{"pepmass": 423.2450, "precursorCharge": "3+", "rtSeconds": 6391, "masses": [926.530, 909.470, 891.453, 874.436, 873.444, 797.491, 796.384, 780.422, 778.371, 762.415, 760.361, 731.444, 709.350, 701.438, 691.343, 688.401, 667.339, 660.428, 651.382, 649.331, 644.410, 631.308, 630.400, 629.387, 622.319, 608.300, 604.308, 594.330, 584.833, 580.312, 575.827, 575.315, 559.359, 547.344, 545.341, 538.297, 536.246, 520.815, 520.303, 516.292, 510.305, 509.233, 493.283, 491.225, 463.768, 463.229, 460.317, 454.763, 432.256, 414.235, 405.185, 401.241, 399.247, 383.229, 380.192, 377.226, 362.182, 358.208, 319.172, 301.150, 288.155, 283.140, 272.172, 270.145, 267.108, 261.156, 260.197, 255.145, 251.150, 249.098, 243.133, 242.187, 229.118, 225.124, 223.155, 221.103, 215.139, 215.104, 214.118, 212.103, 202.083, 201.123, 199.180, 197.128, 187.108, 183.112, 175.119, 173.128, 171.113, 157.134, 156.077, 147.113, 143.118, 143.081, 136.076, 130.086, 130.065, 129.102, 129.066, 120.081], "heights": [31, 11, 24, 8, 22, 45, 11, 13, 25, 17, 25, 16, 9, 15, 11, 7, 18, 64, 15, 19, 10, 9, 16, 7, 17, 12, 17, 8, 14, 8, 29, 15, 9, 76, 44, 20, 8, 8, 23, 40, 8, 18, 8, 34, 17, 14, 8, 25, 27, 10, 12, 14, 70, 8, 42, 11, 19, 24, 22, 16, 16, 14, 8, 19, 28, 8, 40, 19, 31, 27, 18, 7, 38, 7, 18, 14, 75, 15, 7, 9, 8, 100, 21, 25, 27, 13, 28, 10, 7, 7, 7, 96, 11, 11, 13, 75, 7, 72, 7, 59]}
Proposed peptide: VQ[Deamidated]IEHISSLIK [secure]
Elemental formula: C57H98N14O18
Mass error: -4.1 ppm
Matched intensity: 43%
Backbone bonds with an ion: 9 of 10
Taxon: Homo sapiens
Order not shown by the fragments: S8-L9
Matched peaks: a2 (201.123); y1 (147.113); y5 (547.344); y1-NH3 (130.086); y1-H2O (129.102); y7++ (399.247); y6 (660.428); y7 (797.491); IEH internal (380.192); y2 (260.197); b2 (229.118); y8 (926.530); y10-H2O++ (575.827); y8-H2O++ (454.763); ISS-H2O internal (270.145); IEH-H2O internal (362.182); Q[Deamidated]IEH internal (509.233); y8++ (463.768); ISS internal (288.155); ISSL internal (401.241); y10++ (584.833); b5 (608.300); y4 (460.317); a5 (580.312); y2-H2O (242.187)

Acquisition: Sample species: Homo sapiens. Digestion was done with trypsin. Precursor fragmentation: HCD.